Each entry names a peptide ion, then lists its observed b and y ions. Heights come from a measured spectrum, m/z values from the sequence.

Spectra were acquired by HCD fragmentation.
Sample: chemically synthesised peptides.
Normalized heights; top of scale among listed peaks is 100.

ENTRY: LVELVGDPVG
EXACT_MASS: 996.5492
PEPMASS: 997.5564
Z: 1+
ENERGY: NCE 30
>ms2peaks
175.108; 3% <y2>
213.160; 41% <b2>
272.160; 43% <y3>
342.202; 100% <b3>
387.187; 8% <y4>
455.286; 60% <b4>
543.277; 7% <y6>
554.355; 11% <b5>
726.403; 4% <b7>
//

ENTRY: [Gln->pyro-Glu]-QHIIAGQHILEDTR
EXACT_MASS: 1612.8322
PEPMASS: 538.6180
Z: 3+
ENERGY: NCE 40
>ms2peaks
175.119; 8% <y1>
249.098; 100% <b2>
276.167; 79% <y2>
362.182; 32% <b3>
366.195; 5% <b7^2+>
391.194; 5% <y3>
434.725; 3% <b8^2+>
442.235; 5% <y7^2+>
475.266; 9% <b4>
520.236; 6% <y4>
534.775; 2% <y9^2+>
546.303; 5% <b5>
570.294; 3% <y10^2+>
603.325; 3% <b6>
626.836; 1% <y11^2+>
633.320; 24% <y5>
731.383; 3% <b7>
746.404; 14% <y6>
883.463; 6% <y7>
1068.543; 2% <y9>
1139.580; 2% <y10>
//

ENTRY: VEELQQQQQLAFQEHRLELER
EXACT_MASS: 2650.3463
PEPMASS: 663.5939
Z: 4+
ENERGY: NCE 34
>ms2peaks
175.119; 28% <y1>
229.118; 52% <b2>
304.162; 2% <y2>
358.161; 34% <b3>
408.240; 1% <y6^2+>
417.246; 10% <y3>
471.245; 12% <b4>
476.770; 22% <y7^2+>
541.291; 9% <y8^2+>
546.288; 4% <y4>
599.304; 9% <b5>
605.320; 15% <y9^2+>
659.372; 6% <y5>
678.855; 55% <y10^2+>
714.373; 100% <y11^2+>
727.362; 7% <b6>
770.915; 74% <y12^2+>
808.419; 2% <y19^3+>
826.419; 24% <b20^3+>
834.944; 55% <y13^2+>
855.421; 4% <b7>
898.974; 38% <y14^2+>
952.532; 3% <y7>
963.003; 18% <y15^2+>
983.479; 2% <b8>
1027.032; 16% <y16^2+>
1053.540; 1% <b17^2+>
1091.062; 4% <y17^2+>
1111.538; 2% <b9>
//

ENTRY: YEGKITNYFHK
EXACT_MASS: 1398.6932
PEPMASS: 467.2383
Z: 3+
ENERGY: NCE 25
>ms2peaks
147.113; 6% <y1>
284.172; 6% <y2>
293.113; 21% <b2>
297.655; 2% <y4^2+>
405.201; 2% <y6^2+>
431.240; 7% <y3>
461.743; 2% <y7^2+>
525.790; 4% <y8^2+>
554.301; 100% <y9^2+>
591.314; 1% <b5>
594.303; 7% <y4>
618.822; 54% <y10^2+>
627.301; 1% <b10^2+>
708.346; 6% <y5>
806.404; 2% <b7>
809.394; 12% <y6>
922.478; 9% <y7>
1116.536; 1% <b9>
//

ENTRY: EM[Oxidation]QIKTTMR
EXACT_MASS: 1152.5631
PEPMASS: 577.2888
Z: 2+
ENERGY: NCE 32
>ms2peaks
175.119; 25% <y1>
277.085; 15% <b2>
306.159; 7% <y2>
318.679; 3% <y5^2+>
375.221; 3% <y6^2+>
405.144; 12% <b3>
407.207; 20% <y3>
439.250; 11% <y7^2+>
490.233; 4% <b8^2+>
508.255; 68% <y4>
512.768; 25% <y8^2+>
636.350; 100% <y5>
749.434; 44% <y6>
877.492; 47% <y7>
//